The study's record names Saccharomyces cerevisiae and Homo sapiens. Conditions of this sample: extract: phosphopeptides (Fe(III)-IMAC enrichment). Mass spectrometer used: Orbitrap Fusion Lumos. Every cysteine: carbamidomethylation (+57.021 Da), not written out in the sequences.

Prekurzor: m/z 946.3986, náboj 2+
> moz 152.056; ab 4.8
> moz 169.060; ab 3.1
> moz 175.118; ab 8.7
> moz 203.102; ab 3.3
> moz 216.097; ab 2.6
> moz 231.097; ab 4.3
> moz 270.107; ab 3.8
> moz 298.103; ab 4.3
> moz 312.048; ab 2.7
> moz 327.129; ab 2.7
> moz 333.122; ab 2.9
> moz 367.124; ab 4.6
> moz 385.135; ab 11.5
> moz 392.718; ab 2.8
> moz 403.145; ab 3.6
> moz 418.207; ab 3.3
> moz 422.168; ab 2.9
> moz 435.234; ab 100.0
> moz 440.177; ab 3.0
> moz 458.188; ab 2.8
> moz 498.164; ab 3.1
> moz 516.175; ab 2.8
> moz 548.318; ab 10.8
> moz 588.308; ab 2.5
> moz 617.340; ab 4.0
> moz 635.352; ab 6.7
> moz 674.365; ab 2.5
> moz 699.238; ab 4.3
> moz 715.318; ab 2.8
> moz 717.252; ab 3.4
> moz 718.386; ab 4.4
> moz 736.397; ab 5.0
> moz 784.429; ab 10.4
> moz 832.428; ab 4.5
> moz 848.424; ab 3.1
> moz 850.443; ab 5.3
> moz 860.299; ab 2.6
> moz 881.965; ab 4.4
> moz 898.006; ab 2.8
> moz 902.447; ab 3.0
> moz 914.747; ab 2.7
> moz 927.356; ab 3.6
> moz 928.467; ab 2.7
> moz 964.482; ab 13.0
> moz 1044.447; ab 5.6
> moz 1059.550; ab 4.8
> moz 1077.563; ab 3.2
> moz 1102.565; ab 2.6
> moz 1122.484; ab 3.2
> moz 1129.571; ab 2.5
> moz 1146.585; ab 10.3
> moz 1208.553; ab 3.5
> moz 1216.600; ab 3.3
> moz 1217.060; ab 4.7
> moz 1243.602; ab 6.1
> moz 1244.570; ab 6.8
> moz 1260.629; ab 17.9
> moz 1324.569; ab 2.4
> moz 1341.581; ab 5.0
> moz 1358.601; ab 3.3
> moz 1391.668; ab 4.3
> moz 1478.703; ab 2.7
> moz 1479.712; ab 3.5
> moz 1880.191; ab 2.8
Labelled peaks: 175.12 y1; 435.23 y3; 548.32 y4; 635.35 y5; 736.40 y6; 850.44 y7; 964.48 y8; 1077.56 y9; 1244.57 y10; 1358.60 y11; 403.15 b4; 418.21 y3-NH3; 617.34 y5-H2O; 718.39 y6-H2O; 832.43 y7-H2O; 1059.55 y9-H2O; 1146.59 y10-H3PO4; 1260.63 y11-H3PO4; 1341.58 y11-NH3; 1391.67 y12-H3PO4; 1478.70 y13-H3PO4; 169.06 b2-H2O; 298.10 b3-H2O; 385.14 b4-H2O; 516.18 b5-H2O; 717.25 b7-H3PO4; 216.10 int. NT; 333.12 int. SMN; 1479.71 y13-H3PO4 M+1
Hits:
1. EGESMNS(+79.97)LNNTSIPYR, probability 98%
Precursor error: +0.4 ppm | Matched intensity: 68% | Residues the ladder does not order: E1-S4, P14-Y15